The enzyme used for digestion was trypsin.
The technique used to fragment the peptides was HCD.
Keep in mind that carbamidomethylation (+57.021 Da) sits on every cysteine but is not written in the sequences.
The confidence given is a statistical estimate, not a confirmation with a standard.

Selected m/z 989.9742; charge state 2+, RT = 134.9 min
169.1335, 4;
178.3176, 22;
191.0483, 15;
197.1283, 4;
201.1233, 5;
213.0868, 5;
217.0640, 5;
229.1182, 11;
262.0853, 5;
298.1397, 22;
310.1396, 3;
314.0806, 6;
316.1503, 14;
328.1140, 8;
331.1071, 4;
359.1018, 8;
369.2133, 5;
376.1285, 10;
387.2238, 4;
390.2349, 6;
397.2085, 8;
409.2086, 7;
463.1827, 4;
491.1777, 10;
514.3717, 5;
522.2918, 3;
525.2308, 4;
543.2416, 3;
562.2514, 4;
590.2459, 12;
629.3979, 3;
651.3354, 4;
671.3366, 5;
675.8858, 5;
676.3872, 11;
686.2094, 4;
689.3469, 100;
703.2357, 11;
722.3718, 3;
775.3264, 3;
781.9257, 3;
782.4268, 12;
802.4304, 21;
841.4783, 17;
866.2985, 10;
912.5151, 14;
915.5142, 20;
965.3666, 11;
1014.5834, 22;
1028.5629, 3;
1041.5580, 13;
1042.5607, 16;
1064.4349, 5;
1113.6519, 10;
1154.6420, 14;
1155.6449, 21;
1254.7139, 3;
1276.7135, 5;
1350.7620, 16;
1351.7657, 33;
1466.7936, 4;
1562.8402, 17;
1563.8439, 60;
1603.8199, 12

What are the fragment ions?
{"390.2349": "y4", "689.3469": "y7 +PSD", "802.4304": "y8 +I", "915.5142": "y9 +L", "1014.5834": "y10 +V", "1113.6519": "y11 +V", "1276.7135": "y12 +Y", "1603.8199": "y15 +PDD", "191.0483": "b1 +[Carbamyl]-M[Oxidation]", "262.0853": "b2 +A", "376.1285": "b3 +N", "703.2357": "b6 +PDD", "866.2985": "b7 +Y", "965.3666": "b8 +V", "1064.4349": "b9 +V", "671.3366": "y7-H2O", "359.1018": "b3-NH3", "686.2094": "b6-NH3", "328.1140": "internal-PDD", "491.1777": "internal-PDDY", "543.2416": "internal-PSDGSV", "590.2459": "internal-PDDYV"}

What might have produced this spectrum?
[Carbamyl]-M[Oxidation]ANPDDYVVLIPSDGSVK
Confidence: very likely